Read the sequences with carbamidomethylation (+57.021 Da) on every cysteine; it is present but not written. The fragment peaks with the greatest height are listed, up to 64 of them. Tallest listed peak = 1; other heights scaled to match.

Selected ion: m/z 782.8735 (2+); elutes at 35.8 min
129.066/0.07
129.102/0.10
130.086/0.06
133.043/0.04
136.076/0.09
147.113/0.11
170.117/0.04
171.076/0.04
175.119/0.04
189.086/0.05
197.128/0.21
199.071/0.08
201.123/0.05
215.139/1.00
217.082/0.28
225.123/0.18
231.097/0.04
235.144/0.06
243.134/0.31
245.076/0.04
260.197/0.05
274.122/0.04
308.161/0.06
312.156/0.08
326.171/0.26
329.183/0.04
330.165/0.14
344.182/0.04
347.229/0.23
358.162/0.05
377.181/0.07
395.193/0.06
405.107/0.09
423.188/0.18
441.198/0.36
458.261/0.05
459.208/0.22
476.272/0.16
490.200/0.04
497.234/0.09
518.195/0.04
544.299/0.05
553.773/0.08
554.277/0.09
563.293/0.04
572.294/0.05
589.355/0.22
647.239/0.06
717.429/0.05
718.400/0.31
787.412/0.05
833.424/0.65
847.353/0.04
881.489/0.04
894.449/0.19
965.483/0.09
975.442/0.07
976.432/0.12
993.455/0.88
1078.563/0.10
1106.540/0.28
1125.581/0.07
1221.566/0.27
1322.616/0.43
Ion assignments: a2+ 215.139, y8+ 993.455, y7+ 833.424, y11+ 1322.616, b4-H2O+ 441.198, b2+ 243.134, y6+ 718.400, y9+ 1106.540, internal TD 217.082, y10+ 1221.566, b3-H2O+ 326.171, y3+ 347.229, b4+ 459.208, y5+ 589.355, b2-H2O+ 225.123, y4+ 476.272, internal ITD 330.165, y8-NH3+ 976.432, y1+ 147.113, y1-H2O+ 129.102, y8++ 497.234, b5-H2O+ 554.277, internal CN[Deamidated]E 405.107, y9++ 553.773, internal TD-H2O 199.071, internal ITD-H2O 312.156, y8-H2O+ 975.442, y1-NH3+ 130.086, y2+ 260.197, internal N[Deamidated]EL 358.162, internal TD-CO 189.086, internal SL 201.123, b5+ 572.294, a5+ 544.299, y4-H2O+ 458.261, internal LCN[Deamidated]E 518.195, b7+ 847.353, imm(C(cam)) 133.043, internal TDLC 490.200, internal LC 274.122, b3+ 344.182, internal N[Deamidated]E 245.076
Hits:
1. EITDLCN[Deamidated]ELESLK	99%
Molecular formula: C65H109N15O27S | Calculated mass: 1563.7338 Da | Backbone bonds with an ion: 11 of 12 | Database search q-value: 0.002 | Measured neutral mass: 1563.732 Da | Order not fixed by the main ion series: E1-I2

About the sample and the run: The biological material was derived from Mus musculus. Sample details: strain: B16F10; material: cells; genotype: stable expression of TurboID-MFN2; extract: streptavidin pull-down of biotinylated proteins. Protein cleavage by trypsin. These are HCD spectra acquired on Q Exactive.